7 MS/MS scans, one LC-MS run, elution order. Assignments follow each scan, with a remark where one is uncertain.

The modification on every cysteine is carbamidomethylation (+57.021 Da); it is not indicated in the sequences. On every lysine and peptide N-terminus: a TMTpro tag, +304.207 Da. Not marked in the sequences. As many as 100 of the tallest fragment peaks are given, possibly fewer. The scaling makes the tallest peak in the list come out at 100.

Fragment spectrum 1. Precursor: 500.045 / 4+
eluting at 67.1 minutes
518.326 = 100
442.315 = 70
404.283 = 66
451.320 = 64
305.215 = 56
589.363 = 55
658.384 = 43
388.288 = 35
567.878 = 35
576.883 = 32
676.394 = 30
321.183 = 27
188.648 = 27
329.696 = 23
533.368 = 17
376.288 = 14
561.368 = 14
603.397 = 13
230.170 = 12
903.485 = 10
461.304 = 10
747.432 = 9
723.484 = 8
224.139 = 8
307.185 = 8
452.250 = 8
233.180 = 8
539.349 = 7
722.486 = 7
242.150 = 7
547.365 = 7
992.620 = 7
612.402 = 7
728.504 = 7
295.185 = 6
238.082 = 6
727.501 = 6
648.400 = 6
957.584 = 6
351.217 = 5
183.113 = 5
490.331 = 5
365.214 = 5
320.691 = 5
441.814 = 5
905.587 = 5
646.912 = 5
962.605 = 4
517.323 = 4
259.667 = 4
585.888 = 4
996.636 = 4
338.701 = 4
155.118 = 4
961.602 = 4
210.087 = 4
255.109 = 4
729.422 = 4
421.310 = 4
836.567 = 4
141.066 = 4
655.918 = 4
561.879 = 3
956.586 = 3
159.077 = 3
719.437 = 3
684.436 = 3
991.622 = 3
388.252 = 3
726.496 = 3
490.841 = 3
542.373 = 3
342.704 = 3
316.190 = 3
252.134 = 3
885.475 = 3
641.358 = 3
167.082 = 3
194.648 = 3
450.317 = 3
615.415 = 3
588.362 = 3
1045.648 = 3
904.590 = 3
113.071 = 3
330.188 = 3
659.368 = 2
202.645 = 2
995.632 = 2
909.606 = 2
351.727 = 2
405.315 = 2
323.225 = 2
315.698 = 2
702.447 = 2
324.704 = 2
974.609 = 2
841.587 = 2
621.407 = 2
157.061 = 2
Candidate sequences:
1. VNASASS[Phospho]LKK (possible, 50%)
2. VNASAS[Phospho]SLKK (possible, 50%)
Ion assignments (best match): 141.066 [internal-AS-H2O]; 159.077 [internal-AS]; 305.215 [tag ion]; 376.288 [a1+]; 404.283 [b1+]; 442.315 [y2++]; 451.320 [y1+]; 490.331 [a2+]; 518.326 [b2+]; 533.368 [y4-H3PO4++]; 561.368 [a3+]; 576.883 [y5-H3PO4++]; 589.363 [b3+]; 612.402 [y6-H3PO4++]; 648.400 [a4+]; 655.918 [y7-H3PO4++]; 658.384 [b4-H2O+]; 659.368 [b4-NH3+]; 676.394 [b4+]; 719.437 [a5+]; 729.422 [b5-H2O+]; 747.432 [b5+]; 903.485 [b7-H3PO4+]

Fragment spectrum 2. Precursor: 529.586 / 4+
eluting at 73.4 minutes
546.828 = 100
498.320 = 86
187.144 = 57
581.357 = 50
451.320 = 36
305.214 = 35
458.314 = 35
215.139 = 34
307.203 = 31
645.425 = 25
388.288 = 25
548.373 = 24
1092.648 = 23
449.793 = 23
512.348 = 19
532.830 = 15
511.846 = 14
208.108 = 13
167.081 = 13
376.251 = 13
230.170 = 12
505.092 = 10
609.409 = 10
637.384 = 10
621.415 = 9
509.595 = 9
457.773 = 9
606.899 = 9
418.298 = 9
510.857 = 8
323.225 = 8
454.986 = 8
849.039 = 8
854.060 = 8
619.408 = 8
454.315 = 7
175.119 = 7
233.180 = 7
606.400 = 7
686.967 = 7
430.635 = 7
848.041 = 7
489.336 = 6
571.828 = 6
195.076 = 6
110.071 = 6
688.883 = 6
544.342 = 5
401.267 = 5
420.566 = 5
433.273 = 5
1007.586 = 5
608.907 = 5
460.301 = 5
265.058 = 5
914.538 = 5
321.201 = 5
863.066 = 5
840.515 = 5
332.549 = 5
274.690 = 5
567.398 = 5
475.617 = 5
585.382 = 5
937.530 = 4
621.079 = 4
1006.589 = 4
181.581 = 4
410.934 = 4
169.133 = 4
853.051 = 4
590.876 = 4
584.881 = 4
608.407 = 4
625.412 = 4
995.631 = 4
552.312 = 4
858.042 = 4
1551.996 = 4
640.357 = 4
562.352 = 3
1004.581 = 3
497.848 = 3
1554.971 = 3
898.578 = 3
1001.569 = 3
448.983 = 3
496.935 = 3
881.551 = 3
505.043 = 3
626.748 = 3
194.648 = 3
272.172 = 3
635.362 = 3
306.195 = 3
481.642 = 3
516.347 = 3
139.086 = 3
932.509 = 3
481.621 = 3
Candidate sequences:
1. KVAIIRT[Phospho]PPK (probable, 90%)
Mods: phosphorylation on T7 | Calculated monoisotopic mass: 2114.3162 Da | Intensity explained: 15%
Ion assignments: 274.690 [y2++]; 305.214 [tag ion]; 430.635 [b6+++]; 451.320 [y1+]; 454.315 [b3++]; 505.092 [precursor-H3PO4++++]; 510.857 [b4++]; 548.373 [y2+]; 567.398 [b5++]; 645.425 [y3+]; 686.967 [b7-H3PO4++]

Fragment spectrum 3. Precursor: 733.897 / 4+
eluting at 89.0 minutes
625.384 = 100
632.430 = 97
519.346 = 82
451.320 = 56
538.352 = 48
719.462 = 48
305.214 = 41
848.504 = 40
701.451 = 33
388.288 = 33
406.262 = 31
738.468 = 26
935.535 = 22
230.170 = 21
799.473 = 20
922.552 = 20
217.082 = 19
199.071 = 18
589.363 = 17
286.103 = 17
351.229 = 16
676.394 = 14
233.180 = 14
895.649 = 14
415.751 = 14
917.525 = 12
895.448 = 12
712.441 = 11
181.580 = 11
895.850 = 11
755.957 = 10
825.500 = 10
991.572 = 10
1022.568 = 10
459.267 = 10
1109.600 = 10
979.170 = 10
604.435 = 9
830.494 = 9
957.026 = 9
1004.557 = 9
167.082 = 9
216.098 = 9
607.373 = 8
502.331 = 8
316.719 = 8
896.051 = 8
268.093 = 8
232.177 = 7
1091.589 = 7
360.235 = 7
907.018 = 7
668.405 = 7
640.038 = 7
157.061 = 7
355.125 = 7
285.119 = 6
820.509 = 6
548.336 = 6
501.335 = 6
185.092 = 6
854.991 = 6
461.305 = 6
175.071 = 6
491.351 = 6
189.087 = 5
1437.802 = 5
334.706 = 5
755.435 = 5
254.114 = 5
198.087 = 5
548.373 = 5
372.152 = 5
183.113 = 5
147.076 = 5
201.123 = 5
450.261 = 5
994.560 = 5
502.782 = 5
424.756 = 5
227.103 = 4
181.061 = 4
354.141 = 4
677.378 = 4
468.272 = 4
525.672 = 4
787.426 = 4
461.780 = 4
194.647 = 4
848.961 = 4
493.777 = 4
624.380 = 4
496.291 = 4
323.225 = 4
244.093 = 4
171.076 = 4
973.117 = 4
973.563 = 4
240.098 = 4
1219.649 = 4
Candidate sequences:
1. TLLSESSSQSSKS[Phospho]PSLSSK (confident, 98%)
Mods: phosphorylation on S13 | Calculated monoisotopic mass: 2931.5623 Da | Intensity explained: 69%
Ion assignments: 147.076 [internal-SS-CO]; 157.061 [internal-SS-H2O]; 167.082 [internal-PS-H2O]; 175.071 [internal-SS]; 183.113 [internal-LS-H2O]; 185.092 [internal-PS]; 189.087 [internal-SE-CO]; 198.087 [internal-SQ-H2O]; 199.071 [internal-SE-H2O]; 201.123 [internal-LS]; 216.098 [internal-SQ]; 217.082 [internal-SE]; 305.214 [tag ion]; 406.262 [b1+]; 451.320 [y1+]; 461.780 [y6++]; 491.351 [a2+]; 496.291 [y7-H3PO4++]; 501.335 [b2-H2O+]; 519.346 [b2+]; 538.352 [y2+]; 604.435 [a3+]; 607.373 [y3-H2O+]; 625.384 [y3+]; 632.430 [b3+]; 701.451 [b4-H2O+]; 712.441 [y8-H3PO4++]; 719.462 [b4+]; 738.468 [y4+]; 755.957 [y9-H3PO4++]; 799.473 [y10-H3PO4++]; 820.509 [a5+]; 825.500 [y5+]; 830.494 [b5-H2O+]; 848.504 [b5+]; 907.018 [y12-H3PO4++]; 917.525 [b6-H2O+]; 922.552 [y6+]; 935.535 [b6+]; 957.026 [b13-H3PO4++]; 991.572 [y7-H3PO4+]; 1004.557 [b7-H2O+]; 1022.568 [b7+]; 1091.589 [b8-H2O+]; 1109.600 [b8+]; 1219.649 [b9-H2O+]

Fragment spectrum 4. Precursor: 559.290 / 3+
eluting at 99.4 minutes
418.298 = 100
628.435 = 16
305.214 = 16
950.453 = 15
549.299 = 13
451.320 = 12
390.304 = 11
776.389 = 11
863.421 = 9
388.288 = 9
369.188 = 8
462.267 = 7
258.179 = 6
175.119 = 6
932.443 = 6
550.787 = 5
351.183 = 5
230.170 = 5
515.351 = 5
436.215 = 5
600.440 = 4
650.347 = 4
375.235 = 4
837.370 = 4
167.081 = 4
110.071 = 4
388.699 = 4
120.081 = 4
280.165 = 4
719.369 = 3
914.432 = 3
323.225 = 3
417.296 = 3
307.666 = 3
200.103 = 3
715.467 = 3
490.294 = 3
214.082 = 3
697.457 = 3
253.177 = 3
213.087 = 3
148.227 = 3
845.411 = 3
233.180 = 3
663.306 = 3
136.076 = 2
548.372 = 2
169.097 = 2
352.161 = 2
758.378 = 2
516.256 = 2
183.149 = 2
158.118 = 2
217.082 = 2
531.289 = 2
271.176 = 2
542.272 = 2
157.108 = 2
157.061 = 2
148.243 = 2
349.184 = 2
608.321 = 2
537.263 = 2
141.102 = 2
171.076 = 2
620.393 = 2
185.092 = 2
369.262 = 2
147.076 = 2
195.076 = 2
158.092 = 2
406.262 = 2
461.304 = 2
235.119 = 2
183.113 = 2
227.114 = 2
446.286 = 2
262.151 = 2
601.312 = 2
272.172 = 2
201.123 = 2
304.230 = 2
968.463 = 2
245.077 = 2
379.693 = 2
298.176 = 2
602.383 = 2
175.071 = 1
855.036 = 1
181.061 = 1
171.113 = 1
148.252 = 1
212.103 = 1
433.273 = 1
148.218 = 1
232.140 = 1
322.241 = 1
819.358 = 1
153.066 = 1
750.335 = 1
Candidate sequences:
1. LPISSGS[Phospho]TSSSRI (probable, 90%)
2. LPISS[Phospho]GSTSSSRI (unlikely, 5%)
Mods: phosphorylation on S7 | Calculated monoisotopic mass: 1674.8514 Da | Intensity explained: 55%
Ion assignments (best match): 147.076 [internal-SS-CO]; 157.061 [internal-SS-H2O]; 175.071 [internal-SS]; 183.113 [internal-IS-H2O]; 201.123 [internal-IS]; 271.176 [y2-NH3+]; 280.165 [internal-PIS-H2O]; 298.176 [internal-PIS]; 305.214 [tag ion]; 375.235 [y3+]; 388.699 [y8-H3PO4++]; 390.304 [a1+]; 418.298 [b1+]; 462.267 [y4+]; 515.351 [b2+]; 531.289 [y5-H2O+]; 549.299 [y5+]; 600.440 [a3+]; 628.435 [b3+]; 650.347 [y6+]; 697.457 [b4-H2O+]; 715.467 [b4+]; 719.369 [y7-H3PO4+]; 776.389 [y8-H3PO4+]; 863.421 [y9-H3PO4+]; 950.453 [y10-H3PO4+]

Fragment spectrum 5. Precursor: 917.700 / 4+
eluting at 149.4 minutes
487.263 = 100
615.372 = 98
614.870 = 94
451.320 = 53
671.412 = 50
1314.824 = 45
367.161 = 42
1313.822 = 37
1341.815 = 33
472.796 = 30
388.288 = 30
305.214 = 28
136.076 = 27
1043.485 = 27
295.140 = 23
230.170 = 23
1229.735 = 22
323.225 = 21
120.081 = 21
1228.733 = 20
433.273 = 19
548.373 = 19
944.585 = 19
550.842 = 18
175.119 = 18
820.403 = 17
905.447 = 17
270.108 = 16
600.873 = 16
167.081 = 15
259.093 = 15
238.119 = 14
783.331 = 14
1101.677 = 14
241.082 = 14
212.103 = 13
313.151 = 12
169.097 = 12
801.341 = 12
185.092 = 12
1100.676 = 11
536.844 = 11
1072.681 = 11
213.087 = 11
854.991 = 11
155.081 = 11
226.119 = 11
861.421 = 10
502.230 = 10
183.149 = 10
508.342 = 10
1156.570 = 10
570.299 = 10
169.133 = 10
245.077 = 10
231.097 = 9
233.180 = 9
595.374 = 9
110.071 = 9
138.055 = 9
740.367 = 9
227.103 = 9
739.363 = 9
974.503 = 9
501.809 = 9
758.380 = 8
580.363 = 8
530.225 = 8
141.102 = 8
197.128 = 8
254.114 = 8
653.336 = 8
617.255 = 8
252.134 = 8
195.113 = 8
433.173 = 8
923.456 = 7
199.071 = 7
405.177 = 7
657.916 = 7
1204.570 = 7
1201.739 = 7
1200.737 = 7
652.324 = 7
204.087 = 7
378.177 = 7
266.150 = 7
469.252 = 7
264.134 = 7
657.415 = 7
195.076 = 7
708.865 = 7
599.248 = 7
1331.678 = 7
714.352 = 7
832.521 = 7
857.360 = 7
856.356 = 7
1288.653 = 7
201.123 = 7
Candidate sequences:
1. RVVLGDGVQLPPGDYSTT[Phospho]PGGTLFSTT[Phospho]PGGTR (unlikely, 30%)
2. RVVLGDGVQLPPGDY[Phospho]STTPGGTLFSTT[Phospho]PGGTR (unlikely, 15%)
3. RVVLGDGVQLPPGDYS[Phospho]TTPGGTLFSTT[Phospho]PGGTR (unlikely, 15%)
4. RVVLGDGVQLPPGDYSTTPGGT[Phospho]LFSTT[Phospho]PGGTR (unlikely, 10%)
5. another sequence or form (unlikely, 30%)
Ion assignments (best match): 120.081 [immonium F]; 136.076 [immonium Y]; 175.119 [y1+]; 212.103 [internal-PGG]; 252.134 [internal-PPG]; 270.108 [internal-PGD]; 305.214 [tag ion]; 313.151 [internal-PGGT]; 367.161 [internal-PPGD]; 433.173 [internal-PGDY]; 469.252 [y5-H2O+]; 472.796 [b6++]; 487.263 [y5+]; 530.225 [internal-PPGDY]; 550.842 [b8++]; 570.299 [y6-H3PO4+]; 614.870 [b9++]; 615.372 [b9++ isotope]; 617.255 [internal-PPGDYS]; 671.412 [b10++]; 758.380 [y8-H3PO4+]; 856.356 [y8+]; 857.360 [y8+ isotope]; 905.447 [y9-H3PO4+]; 944.585 [b6+]; 1072.681 [a8+]; 1100.676 [b8+]; 1101.677 [b8+ isotope]; 1200.737 [a9+]; 1201.739 [a9+ isotope]; 1228.733 [b9+]; 1229.735 [b9+ isotope]; 1313.822 [a10+]; 1314.824 [a10+ isotope]; 1341.815 [b10+]

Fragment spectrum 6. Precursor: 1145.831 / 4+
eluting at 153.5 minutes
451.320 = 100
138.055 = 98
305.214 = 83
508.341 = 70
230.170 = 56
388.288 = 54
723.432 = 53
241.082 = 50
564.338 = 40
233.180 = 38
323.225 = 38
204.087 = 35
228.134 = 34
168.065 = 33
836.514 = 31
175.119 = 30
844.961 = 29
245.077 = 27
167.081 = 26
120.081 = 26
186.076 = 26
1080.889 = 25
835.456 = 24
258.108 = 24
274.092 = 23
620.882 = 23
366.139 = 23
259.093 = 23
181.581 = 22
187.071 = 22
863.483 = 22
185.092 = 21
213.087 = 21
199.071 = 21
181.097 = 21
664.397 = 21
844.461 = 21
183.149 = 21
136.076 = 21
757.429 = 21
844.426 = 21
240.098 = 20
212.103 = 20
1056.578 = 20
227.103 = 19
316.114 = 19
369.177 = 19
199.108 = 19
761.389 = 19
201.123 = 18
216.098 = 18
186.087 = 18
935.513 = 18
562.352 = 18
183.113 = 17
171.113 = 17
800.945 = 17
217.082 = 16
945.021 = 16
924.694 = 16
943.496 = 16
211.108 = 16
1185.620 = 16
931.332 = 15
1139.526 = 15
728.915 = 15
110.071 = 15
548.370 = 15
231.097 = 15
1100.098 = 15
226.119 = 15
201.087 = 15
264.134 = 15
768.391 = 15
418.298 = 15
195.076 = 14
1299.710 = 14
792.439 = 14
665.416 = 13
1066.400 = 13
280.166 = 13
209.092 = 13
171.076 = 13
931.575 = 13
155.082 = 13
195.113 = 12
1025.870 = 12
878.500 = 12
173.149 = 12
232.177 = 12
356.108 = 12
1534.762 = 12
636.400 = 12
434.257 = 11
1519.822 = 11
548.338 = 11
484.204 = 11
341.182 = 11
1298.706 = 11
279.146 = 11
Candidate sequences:
1. KFQDLSEGSSIS[Phospho]QLSFAEDISADEDDQILSQGK (possible, 45%)
2. KFQDLSEGSS[Phospho]ISQLSFAEDISADEDDQILSQGK (unlikely, 25%)
3. KFQDLSEGSSISQLS[Phospho]FAEDISADEDDQILSQGK (unlikely, 10%)
4. KFQDLSEGSSISQLSFAEDIS[Phospho]ADEDDQILSQGK (unlikely, 5%)
5. another sequence or form (unlikely, 15%)
Ion assignments (best match): 120.081 [immonium F]; 305.214 [tag ion]; 316.114 [internal-AED]; 451.320 [y1+]; 508.341 [y2+]; 564.338 [b4++]; 620.882 [b5++]; 636.400 [y3+]; 664.397 [b6++]; 723.432 [y4+]; 728.915 [b7++]; 757.429 [b8++]; 792.439 [b9-NH3++]; 800.945 [b9++]; 835.456 [b10-H2O++]; 836.514 [y5+]; 844.461 [b10++]; 844.961 [b10++ isotope]; 935.513 [b12-H3PO4++]; 1534.762 [y11-NH3+]

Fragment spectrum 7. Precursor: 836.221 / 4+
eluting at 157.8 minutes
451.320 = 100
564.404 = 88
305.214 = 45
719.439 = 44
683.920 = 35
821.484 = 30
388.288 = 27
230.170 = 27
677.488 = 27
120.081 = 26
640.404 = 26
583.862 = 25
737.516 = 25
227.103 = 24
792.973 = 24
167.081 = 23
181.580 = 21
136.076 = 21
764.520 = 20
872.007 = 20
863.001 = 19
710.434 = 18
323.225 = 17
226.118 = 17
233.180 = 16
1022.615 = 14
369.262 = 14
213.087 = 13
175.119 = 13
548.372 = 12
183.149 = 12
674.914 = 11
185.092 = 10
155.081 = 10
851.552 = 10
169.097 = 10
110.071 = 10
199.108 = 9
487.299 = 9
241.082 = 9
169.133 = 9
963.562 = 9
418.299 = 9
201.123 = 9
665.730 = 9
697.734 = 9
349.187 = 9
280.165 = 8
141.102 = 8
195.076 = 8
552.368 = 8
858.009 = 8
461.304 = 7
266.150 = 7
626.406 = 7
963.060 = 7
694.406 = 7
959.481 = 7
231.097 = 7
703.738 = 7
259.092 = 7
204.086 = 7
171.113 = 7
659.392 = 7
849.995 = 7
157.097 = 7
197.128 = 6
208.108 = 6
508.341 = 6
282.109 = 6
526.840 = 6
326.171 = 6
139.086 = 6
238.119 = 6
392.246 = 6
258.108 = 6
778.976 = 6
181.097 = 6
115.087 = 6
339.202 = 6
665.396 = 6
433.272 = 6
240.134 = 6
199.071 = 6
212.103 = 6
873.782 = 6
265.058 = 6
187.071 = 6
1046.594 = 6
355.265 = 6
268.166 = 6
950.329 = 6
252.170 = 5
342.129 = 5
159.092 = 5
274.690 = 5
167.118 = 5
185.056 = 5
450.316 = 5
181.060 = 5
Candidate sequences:
1. KPAFNLSAFGTLS[Phospho]PSLGNSSILK (probable, 85%)
2. KPAFNLSAFGT[Phospho]LSPSLGNSSILK (unlikely, 10%)
3. KPAFNLSAFGTLSPS[Phospho]LGNSSILK (unlikely, 5%)
Mods: phosphorylation on S13 | Calculated monoisotopic mass: 3340.8618 Da | Intensity explained: 54%
Ion assignments (best match): 120.081 [immonium F]; 141.102 [internal-PA-CO]; 157.097 [internal-PS-CO]; 167.081 [internal-PS-H2O]; 169.097 [internal-PA]; 171.113 [internal-LG]; 185.092 [internal-PS]; 201.123 [internal-LS]; 265.058 [internal-S[Phospho]P]; 305.214 [tag ion]; 369.262 [b1++]; 451.320 [y1+]; 526.840 [b4++]; 564.404 [y2+]; 583.862 [b5++]; 640.404 [b6++]; 674.914 [b7-H2O++]; 677.488 [y3+]; 683.920 [b7++]; 710.434 [b8-H2O++]; 719.439 [b8++]; 737.516 [b1+]; 764.520 [y4+]; 792.973 [b9++]; 821.484 [b10++]; 851.552 [y5+]; 863.001 [b11-H2O++]; 872.007 [b11++]; 963.060 [b13-H3PO4++]; 963.562 [b13-H3PO4++ isotope]; 1022.615 [y7+]

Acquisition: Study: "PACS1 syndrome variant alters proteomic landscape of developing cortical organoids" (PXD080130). The sample comes from Homo sapiens. Organoids were sonicated and digested with trypsin on S-Traps, then labelled in five TMTpro 16-plexes with a pooled reference channel. Peptides were split for high-pH reverse-phase fractionation (8 fractions) and Fe-NTA phosphopeptide enrichment (5 fractions), then analysed on an Orbitrap Fusion Lumos. Sample conditions: material: cortical organoids. The proteins underwent trypsin digestion. Instrument: Orbitrap Fusion Lumos; fragmentation: HCD.